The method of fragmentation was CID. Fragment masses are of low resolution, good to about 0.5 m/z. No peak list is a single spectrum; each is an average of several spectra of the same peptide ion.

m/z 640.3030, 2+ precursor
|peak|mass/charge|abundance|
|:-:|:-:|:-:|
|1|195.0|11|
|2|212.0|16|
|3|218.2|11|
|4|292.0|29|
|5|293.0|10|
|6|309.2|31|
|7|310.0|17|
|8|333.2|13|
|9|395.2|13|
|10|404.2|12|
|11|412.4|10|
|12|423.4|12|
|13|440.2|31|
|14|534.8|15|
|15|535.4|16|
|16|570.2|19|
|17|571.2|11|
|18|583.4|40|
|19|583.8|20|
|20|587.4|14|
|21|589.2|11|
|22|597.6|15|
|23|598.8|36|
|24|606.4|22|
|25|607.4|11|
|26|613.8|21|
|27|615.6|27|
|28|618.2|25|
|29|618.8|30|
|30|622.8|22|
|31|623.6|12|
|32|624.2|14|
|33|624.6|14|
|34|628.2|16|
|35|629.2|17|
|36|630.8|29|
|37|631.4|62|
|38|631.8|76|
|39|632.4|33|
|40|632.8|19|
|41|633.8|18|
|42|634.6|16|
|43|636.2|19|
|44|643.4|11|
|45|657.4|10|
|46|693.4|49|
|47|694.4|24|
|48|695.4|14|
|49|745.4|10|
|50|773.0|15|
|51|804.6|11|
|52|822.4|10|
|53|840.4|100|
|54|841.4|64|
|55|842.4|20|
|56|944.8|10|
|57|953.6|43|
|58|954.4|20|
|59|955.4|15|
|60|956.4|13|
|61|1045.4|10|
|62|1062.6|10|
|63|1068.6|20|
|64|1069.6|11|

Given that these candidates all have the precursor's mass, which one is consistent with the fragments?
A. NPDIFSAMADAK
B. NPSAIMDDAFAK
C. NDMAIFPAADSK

A, sequence NPDIFSAMADAK. Matches (b and y ions) = 16 for A, 8 for B and 1 for C.

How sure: 99%
Fragment ions: y2 at 218.2 | b3-H2O at 309.2 | y3 at 333.2 | y4 at 404.2 | b4 at 440.2 | y10(2+) at 534.8 | y5 at 535.4 | y11(2+) at 583.4 | b5 at 587.4 | y6 at 606.4 | y6+i at 607.4 | prec-H2O(2+) at 631.4 | b6-NH3 at 657.4 | y7 at 693.4 | y7+i at 694.4 | b7 at 745.4 | y8 at 840.4 | y8+i at 841.4 | y9 at 953.6 | y9+i at 954.4 | b10 at 1062.6 | y10 at 1068.6 | y10+i at 1069.6